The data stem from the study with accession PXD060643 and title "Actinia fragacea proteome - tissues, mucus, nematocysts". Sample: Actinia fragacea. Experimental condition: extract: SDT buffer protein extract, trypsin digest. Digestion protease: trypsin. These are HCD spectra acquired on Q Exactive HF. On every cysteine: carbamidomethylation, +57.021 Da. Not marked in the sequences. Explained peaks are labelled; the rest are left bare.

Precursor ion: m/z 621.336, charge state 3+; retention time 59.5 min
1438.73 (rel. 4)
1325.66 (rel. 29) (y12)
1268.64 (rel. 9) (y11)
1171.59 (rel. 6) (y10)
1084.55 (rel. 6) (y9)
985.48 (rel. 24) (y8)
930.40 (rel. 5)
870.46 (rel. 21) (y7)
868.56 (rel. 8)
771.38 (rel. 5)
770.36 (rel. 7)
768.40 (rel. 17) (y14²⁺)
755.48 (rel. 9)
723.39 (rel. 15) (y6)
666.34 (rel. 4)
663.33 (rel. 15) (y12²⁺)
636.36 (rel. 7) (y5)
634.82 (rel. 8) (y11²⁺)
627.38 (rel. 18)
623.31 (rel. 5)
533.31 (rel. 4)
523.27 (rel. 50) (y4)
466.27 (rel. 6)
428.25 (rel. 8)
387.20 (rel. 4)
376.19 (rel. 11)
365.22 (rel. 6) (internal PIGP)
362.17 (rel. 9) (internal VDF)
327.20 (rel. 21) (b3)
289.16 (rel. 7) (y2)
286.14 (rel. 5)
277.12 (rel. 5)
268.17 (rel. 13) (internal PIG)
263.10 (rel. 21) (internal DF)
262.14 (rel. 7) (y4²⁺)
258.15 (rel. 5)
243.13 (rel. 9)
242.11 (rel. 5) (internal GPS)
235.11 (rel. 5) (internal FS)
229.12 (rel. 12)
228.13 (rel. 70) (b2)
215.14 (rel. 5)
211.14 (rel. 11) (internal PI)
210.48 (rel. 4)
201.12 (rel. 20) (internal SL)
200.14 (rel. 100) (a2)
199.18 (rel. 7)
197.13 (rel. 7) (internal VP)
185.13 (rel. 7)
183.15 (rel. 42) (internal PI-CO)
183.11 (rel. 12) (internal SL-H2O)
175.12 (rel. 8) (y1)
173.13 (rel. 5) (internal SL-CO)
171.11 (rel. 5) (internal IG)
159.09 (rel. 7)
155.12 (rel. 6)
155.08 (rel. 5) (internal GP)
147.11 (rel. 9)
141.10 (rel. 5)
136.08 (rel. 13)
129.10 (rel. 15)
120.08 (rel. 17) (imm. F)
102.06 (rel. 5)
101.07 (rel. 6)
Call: NIVPIGPSVDFSLPHNR (99%)
PTMs: none | Chemical formula: C84H132N24O24 | Intensity explained: 73%